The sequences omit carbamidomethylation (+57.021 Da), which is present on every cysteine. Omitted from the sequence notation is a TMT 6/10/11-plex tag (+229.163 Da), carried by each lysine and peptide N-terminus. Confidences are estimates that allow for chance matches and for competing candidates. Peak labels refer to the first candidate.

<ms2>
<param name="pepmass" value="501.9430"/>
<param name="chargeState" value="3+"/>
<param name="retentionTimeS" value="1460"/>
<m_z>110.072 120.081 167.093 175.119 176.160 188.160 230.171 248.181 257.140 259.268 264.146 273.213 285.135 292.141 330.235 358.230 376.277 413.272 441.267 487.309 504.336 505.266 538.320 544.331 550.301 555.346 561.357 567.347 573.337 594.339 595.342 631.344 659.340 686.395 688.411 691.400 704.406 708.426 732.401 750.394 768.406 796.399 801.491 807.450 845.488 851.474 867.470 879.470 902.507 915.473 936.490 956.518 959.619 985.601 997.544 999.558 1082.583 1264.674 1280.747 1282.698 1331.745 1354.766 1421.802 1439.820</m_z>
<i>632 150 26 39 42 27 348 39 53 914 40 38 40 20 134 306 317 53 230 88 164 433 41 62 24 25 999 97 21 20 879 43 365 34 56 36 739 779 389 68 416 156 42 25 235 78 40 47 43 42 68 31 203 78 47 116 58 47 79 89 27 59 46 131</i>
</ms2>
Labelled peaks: 376.277 = y1; 504.336 = y2; 561.357 = y3; 708.426 = y4; 845.488 = y5; 902.507 = y6; 999.558 = y7; 358.230 = b1; 505.266 = b2; 659.340 = b4; 796.399 = b5; 487.309 = y2-NH3; 544.331 = y3-NH3; 691.400 = y4-NH3; 441.267 = b2-CH4SO; 538.320 = b3-CH4SO; 595.342 = b4-CH4SO; 732.401 = b5-CH4SO; 879.470 = b6-CH4SO; 936.490 = b7-CH4SO; 330.235 = a1; 631.344 = a4; 768.406 = a5; 257.140 = internal-HF-CO; 285.135 = internal-HF; 292.141 = internal-PGH; 110.072 = immonium H; 120.081 = immonium F; 230.171 = whole tag
Possible peptides:
1. QM[+15.9949]PGHFGQK	99%
Calculated monoisotopic mass: 1502.8070 Da | Precursor mass error: +0.1 ppm | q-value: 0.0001

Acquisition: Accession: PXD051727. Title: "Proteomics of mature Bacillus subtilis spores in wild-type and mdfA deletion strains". Sample: Bacillus subtilis PY79. Experimental condition: strain: PY79; material: mature spores; extract: high pH reversed-phase peptide fraction; fraction: 5. For digestion, trypsin was used. Acquisition instrument: Orbitrap Fusion.